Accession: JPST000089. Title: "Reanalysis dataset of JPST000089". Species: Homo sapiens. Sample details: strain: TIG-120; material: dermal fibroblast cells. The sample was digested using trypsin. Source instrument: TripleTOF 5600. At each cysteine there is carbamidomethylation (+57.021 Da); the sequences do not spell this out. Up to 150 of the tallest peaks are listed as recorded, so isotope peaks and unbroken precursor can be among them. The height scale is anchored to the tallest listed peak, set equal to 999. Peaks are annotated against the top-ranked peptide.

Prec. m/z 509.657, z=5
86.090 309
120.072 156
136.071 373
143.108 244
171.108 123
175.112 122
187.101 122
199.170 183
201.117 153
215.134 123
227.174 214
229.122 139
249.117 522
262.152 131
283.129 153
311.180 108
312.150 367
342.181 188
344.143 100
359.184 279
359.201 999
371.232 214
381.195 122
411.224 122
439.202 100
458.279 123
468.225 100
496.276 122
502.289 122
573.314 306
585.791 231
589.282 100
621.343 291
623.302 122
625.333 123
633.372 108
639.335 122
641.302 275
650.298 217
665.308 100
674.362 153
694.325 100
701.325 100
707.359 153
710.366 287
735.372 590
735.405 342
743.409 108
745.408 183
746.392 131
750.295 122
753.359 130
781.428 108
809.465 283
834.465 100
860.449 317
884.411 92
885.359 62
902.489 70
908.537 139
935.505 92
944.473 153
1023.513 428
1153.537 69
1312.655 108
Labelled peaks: 262.152: y2 +SR | 359.201: y3 +P | 458.279: y4 +V | 621.343: y5 +Y | 735.372: y6 +N | 935.505: y8 +TV | 496.276: b5 | 710.366: b7 +VD | 342.181: y3-NH3 | 359.184: y6-H2O++ | 411.224: int(PVDV)
Peptide: GLVEPVDVVDNADGTQTVNYVPSR (good)
Modified residues: none | Chemical formula: C109H174N30O40 | Intensity explained: 26% | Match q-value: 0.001 | Source protein: Filamin-A (FLNA, P21333) | Position in protein: 1492-1515 | Taxon: Homo sapiens | Observed mass: 2543.249 Da | Order not shown by the fragments: G1-P5, V6-D7, V8-Q16, T17-V18, S23-R24